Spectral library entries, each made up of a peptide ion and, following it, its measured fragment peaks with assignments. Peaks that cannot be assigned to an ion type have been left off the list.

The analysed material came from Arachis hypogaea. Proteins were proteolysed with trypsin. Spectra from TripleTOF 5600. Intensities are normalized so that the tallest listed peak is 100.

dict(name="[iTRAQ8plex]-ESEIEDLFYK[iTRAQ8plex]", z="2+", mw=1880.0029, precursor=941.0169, ions={136.077: (28, "imm(Y)"), 305.211: (51, "intact tag"), 434.251: (96, "b1"), 451.317: (100, "y1"), 521.295: (36, "b2"), 614.371: (50, "y2"), 650.332: (46, "b3"), 761.439: (36, "y3"), 763.408: (55, "b4"), 874.528: (29, "y4"), 892.466: (47, "b5"), 989.551: (30, "y5"), 1007.491: (54, "b6"), 1120.575: (49, "b7")})
Probability correct: 99%

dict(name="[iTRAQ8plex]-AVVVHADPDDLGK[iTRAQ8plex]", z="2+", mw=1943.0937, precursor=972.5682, ions={305.210: (8, "intact tag"), 324.130: (2, "HAD internal"), 376.247: (40, "b1"), 447.321: (7, "a2"), 451.313: (6, "y1"), 475.315: (40, "b2"), 508.334: (8, "y2"), 546.391: (6, "a3"), 574.385: (50, "b3"), 621.419: (21, "y3"), 645.452: (4, "a4"), 673.455: (44, "b4"), 736.440: (15, "y4"), 810.505: (21, "b5"), 881.542: (13, "b6"), 948.527: (100, "y6"), 996.575: (57, "b7"), 1063.541: (10, "y7"), 1134.602: (10, "y8"), 1208.642: (5, "b9"), 1271.643: (21, "y9"), 1323.688: (9, "b10"), 1370.712: (10, "y10"), 1469.807: (6, "y11")})
Probability correct: 99%